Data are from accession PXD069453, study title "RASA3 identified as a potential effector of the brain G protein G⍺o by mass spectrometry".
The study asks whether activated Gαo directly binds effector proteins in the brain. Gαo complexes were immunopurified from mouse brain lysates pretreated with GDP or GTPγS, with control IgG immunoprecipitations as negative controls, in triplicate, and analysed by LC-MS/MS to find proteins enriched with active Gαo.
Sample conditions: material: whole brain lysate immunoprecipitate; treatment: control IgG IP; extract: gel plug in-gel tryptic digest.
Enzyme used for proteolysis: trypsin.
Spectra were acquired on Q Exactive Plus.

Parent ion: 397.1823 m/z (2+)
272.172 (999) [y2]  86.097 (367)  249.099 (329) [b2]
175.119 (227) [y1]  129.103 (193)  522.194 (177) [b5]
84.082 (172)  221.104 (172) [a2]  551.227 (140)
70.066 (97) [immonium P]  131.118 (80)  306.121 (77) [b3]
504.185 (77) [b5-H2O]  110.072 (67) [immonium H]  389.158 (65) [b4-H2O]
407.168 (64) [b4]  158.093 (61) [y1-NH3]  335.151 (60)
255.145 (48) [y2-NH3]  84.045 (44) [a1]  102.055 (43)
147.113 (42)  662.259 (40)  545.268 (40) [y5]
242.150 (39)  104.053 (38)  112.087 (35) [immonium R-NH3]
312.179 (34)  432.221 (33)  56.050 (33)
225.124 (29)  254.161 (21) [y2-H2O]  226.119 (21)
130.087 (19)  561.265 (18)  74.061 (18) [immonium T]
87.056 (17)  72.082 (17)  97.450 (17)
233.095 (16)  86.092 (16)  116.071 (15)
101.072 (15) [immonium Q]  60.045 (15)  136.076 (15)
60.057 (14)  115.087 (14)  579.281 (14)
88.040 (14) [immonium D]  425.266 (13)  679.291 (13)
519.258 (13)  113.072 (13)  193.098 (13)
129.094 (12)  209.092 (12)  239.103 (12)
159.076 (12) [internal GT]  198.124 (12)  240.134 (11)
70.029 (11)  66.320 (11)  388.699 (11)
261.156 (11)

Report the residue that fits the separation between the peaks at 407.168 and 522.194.
gap=115.026; residue=aspartate (D); residue mass=115.027

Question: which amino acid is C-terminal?
Arginine, R.

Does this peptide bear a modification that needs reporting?
Yes, the peptide has cyclisation to pyroglutamate on the N-terminus.

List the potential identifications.
(-17.03)-QHGTDPR
Assignment confidence: 0.99

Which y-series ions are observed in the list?
y1, y2 and y5.

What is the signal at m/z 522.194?
Ion b5 is the peak at m/z 522.194: the first 5 residues (QHGTD), charge 1+.